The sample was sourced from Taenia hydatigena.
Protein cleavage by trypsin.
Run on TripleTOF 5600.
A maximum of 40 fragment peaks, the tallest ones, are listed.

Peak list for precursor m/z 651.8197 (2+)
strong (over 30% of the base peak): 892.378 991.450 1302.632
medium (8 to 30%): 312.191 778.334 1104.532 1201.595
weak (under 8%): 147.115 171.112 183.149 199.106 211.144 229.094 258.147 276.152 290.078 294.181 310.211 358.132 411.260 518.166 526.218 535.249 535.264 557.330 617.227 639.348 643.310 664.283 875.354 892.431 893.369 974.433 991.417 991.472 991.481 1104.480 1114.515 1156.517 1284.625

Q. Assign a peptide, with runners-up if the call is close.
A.
1. TPIVNNEC[+57.0215]VEK: 0.99

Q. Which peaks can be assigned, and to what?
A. y1 at 147.115; y2 at 276.152; y4 at 535.249; y6 at 778.334; y7 at 892.378; y8 at 991.450; y9 at 1104.532; y10 at 1201.595; b2 at 199.106; b3 at 312.191; b4 at 411.260; b6 at 639.348; b10 at 1156.517; y2-H2O at 258.147; y7-NH3 at 875.354; y8-NH3 at 974.433; b3-H2O at 294.181; a2 at 171.112; parent-NH3++ at 643.310; parent at 1302.632; internal-PI-CO at 183.149; internal-PI at 211.144; internal-NN at 229.094; internal-EC[+57.0215] at 290.078; internal-PIV at 310.211; internal-NNE at 358.132; internal-NNEC[+57.0215] at 518.166

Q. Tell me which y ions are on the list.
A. y1, y2, y4, y6, y7, y8, y9 and y10.